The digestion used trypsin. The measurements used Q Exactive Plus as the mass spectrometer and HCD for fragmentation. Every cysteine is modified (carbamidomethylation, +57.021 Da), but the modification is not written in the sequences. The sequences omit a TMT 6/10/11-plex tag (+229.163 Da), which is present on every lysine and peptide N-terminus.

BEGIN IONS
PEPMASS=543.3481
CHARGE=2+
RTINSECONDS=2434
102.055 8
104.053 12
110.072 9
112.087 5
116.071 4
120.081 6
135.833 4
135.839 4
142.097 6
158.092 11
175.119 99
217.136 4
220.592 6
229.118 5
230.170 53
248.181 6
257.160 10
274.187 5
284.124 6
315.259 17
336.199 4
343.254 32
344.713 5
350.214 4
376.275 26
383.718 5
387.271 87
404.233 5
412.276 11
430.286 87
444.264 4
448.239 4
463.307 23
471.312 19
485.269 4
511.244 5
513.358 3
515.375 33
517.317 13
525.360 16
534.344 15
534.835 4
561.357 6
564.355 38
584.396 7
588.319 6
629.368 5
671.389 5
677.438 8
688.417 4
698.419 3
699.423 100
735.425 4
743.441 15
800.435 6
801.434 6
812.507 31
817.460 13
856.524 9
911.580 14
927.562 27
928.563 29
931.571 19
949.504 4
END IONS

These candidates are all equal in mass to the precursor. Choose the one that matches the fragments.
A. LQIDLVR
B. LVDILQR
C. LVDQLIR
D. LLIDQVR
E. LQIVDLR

A, peptide LQIDLVR.

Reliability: 0.99
Peak labels:
mz,ion
112.087,imm. R-NH3
158.092,y1-NH3
175.119,y1
229.118,ID internal
230.170,cleaved tag
257.160,y2-NH3
274.187,y2
315.259,a1
343.254,b1
387.271,y3
471.312,b2
485.269,y4-NH3
534.344,p-H2O 2+
534.835,p-NH3 2+
584.396,b3
699.423,b4
743.441,y6
812.507,b5
911.580,b6